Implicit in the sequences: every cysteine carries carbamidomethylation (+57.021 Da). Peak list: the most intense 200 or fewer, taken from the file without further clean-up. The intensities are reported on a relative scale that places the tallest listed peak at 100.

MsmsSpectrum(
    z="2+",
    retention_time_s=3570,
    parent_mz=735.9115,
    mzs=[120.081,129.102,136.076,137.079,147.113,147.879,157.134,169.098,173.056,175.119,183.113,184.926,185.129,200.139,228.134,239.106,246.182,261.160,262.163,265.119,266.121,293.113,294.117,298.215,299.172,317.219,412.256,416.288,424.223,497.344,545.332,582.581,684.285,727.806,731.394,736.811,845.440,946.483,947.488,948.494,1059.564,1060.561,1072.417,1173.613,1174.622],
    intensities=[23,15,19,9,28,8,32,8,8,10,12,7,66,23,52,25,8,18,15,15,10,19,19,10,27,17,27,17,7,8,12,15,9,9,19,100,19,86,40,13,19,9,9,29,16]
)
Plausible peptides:
- LAINITNGEEVAVK | 99%
PTMs: none
Monoisotopic mass: 1469.8090 Da
Matched intensity: 60%
Protein match: Casein kinase I isoform alpha (CSNK1A1, P48729)
Taxon: Homo sapiens
Measured neutral mass: 1469.808 Da
Termini: one end was not made by the enzyme
Annotation: y1-18 (129.102), y1 (147.113), a2 (157.134), b2 (185.129), internal-IN-28 (200.139), internal-IN (228.134), y2 (246.182), b3 (298.215), internal-AIN (299.172), y3 (317.219), b4 (412.256), y4 (416.288), y5 (545.332), y7 (731.394), y8 (845.440), y9 (946.483), y9+i (947.488), y9+2i (948.494), y10 (1059.564), y10+i (1060.561), y11 (1173.613), y11+i (1174.622)

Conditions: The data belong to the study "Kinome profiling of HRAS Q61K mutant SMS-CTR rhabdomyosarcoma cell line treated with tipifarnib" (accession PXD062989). The sample was sourced from Homo sapiens. Sample conditions: strain: SMS-CTR; material: rhabdomyosarcoma cell line; genotype: HRAS Q61K mutant; extract: multiplexed kinase inhibitor bead enrichment. Proteins were cut into peptides with trypsin. MS2 spectra: HCD, acquired on Q Exactive HF.